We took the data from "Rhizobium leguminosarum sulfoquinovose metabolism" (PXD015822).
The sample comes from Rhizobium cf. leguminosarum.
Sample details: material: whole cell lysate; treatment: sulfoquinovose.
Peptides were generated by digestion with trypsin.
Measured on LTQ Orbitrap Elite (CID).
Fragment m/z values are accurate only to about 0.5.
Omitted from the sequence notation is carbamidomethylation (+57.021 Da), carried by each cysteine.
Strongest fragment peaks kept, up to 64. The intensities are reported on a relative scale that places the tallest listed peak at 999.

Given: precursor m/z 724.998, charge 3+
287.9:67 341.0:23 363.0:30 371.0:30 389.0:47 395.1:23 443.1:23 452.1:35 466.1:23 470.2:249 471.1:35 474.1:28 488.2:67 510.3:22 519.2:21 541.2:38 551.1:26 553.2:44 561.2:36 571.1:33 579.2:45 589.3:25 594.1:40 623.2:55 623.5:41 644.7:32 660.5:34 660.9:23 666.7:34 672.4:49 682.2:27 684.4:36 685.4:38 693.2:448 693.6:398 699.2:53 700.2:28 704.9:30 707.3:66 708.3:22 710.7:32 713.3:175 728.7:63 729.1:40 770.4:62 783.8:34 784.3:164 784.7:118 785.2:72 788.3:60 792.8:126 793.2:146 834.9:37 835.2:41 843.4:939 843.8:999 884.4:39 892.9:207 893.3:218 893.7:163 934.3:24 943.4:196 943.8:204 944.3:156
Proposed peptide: TGETVTQAPTGTEDHEAICR (99%)
Mods: only the fixed ones | Elemental formula: C87H141N27O36S | Calculated monoisotopic mass: 2171.9753 Da | Share of listed intensity explained: 41% | Protein match: mannose-1-phosphate guanylyltransferase (HLI17_26455, A0A7Y2R9R7) | Residues: 135-154 | Order not fixed by the main ion series: T1-E3, Q7-A8, T10-E16, A17-R20
Fragment assignments:
y15^2	843.8
y12^2	693.2
b5-18	470.2
y16^2	893.3
y17^2	943.8
y14-17^2 or y14-18^2	784.3
y14^2	793.2
b5	488.2
b3	287.9
b8	788.3
b4	389.0
b5-18 isotope	471.1
y11^2	644.7
b6	589.3
y4	519.2